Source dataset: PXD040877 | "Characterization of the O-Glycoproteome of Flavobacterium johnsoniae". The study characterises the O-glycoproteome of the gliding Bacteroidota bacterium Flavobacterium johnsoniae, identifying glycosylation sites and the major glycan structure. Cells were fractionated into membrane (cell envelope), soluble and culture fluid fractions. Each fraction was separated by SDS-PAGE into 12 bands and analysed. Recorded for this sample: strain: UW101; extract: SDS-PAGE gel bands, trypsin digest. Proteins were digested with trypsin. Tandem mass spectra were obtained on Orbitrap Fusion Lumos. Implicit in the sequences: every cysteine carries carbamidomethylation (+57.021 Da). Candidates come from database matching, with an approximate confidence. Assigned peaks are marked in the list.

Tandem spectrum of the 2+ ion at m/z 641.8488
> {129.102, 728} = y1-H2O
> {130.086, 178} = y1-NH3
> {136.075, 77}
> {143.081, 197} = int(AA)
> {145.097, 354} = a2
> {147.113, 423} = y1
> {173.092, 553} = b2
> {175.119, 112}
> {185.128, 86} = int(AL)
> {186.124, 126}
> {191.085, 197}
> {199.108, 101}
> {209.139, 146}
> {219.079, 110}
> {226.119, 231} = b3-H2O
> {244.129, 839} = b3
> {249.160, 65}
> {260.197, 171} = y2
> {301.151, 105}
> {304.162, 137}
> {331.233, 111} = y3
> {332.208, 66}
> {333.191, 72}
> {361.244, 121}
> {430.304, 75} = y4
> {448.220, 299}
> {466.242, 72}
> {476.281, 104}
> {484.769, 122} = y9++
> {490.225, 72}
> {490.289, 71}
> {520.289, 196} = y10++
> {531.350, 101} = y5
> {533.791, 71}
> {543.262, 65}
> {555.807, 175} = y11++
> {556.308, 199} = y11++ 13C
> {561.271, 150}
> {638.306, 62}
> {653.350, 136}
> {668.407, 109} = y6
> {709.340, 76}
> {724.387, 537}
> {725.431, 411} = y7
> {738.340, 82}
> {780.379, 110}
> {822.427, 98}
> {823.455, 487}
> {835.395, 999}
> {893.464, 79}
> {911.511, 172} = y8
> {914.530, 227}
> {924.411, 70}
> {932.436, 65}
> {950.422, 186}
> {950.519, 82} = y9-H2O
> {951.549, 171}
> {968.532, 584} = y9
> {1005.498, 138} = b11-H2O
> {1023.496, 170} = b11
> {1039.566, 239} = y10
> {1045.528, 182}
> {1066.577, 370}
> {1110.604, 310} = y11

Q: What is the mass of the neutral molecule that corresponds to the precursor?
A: Subtract 1.00728 from the m/z and multiply the result by 2: 1281.683 Da.

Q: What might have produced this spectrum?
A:
#1 TAAAGWGHTVALK (almost certain, 99%)
Likely also present: SMDKVAYETLK (2+), giving b2 (219.08), y3 (361.24), y4 (490.29), b5 (561.27), y5 (653.35), y6 (724.39), y7 (823.46), b8 (924.41), y8 (951.55), y9 (1066.58)